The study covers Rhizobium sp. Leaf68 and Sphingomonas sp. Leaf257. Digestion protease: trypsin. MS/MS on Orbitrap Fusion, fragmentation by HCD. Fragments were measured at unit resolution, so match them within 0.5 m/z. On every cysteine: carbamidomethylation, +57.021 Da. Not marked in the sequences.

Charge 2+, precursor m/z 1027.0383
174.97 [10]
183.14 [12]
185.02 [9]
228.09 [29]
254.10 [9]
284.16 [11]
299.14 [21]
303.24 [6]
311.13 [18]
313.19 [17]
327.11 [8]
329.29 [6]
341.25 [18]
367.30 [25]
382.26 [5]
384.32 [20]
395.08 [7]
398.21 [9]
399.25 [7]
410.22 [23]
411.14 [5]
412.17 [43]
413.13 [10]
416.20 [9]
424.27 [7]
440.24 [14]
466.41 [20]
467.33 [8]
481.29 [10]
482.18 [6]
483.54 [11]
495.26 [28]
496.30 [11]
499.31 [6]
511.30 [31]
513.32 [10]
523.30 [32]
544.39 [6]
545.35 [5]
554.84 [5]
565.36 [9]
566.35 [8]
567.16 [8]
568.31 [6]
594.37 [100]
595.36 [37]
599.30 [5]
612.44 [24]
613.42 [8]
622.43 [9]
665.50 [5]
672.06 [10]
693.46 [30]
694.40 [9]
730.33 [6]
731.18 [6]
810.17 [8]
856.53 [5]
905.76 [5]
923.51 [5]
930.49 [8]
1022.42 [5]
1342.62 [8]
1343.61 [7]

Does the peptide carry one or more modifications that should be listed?
The answer is no.

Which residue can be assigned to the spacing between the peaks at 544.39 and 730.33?
The gap is 185.94, which matches tryptophan (W), residue mass 186.08.

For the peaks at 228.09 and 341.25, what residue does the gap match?
A difference of 113.16 is observed; it matches leucine or isoleucine (L/I), residue mass 113.08.

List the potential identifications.
GAVLAVTVPAEDEAWQLQR
How sure: confident

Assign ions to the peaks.
y1: 174.97
b3: 228.09
y2: 303.24
a4: 313.19
b4: 341.25
a5: 384.32
y3-H2O: 398.21
b5: 412.17
b5 13C: 413.13
y3: 416.20
b6: 511.30
y4: 544.39
b7-H2O: 594.37
b7-H2O 13C: 595.36
b7: 612.44
b7 13C: 613.42
y11++: 672.06
b8-H2O: 693.46
b8-H2O 13C: 694.40
y5: 730.33
y7: 930.49
y11: 1342.62
y11 13C: 1343.61

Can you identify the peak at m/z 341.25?
The peak at m/z 341.25 comes from b4, that is, the first 4 residues (GAVL), charge 1+.

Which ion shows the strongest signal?
The ion observed at m/z 594.37 is b7-H2O. It represents the first 7 residues (GAVLAVT), charge 1+ after loss of water.

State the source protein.
Chitooligosaccharide deacetylase (SB4_13940, A0A147IPT0, Sphingomonas sanguinis), residues 222 to 240 (other genes whose proteins hold it: 3).